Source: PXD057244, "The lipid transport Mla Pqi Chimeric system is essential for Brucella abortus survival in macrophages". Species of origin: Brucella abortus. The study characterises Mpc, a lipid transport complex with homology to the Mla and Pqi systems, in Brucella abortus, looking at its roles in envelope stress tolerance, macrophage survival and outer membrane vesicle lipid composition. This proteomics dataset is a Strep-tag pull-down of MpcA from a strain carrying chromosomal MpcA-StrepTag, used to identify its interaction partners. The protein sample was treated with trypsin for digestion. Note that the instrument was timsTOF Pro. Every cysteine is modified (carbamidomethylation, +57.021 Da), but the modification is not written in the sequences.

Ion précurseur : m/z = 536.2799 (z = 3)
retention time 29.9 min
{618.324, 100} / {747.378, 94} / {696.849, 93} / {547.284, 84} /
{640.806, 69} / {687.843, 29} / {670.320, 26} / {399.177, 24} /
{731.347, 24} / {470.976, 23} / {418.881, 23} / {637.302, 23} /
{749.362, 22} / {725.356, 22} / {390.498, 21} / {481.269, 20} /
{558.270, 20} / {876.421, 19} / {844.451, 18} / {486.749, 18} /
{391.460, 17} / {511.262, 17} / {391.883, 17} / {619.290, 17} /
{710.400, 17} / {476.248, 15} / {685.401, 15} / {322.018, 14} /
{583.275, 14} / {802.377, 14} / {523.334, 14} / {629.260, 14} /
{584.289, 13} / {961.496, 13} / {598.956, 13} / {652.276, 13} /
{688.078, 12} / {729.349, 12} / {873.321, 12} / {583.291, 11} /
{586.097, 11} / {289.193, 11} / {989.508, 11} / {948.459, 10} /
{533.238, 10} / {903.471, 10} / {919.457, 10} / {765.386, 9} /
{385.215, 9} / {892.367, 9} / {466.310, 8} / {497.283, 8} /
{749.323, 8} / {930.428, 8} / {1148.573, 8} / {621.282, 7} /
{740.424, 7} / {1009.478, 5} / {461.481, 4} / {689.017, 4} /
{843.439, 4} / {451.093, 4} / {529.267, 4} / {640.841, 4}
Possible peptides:
1) LTIDRQDFAASVDR 0.90
Modifications: none | Backbone bonds with an ion: 6 of 13 | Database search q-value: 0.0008 | From protein: Beta sliding clamp (dnaN, Q57G09) | Residues: 287-300 | Species: Brucella abortus | Order not fixed by the main ion series: I3-D7, S11-R14
What each peak is: 618.324: y6; 747.378: y13^2; 696.849: y12^2; 547.284: y5; 687.843: y12-H2O^2; 486.749: b8-NH3^2; 476.248: y4; 989.508: b8; 765.386: y7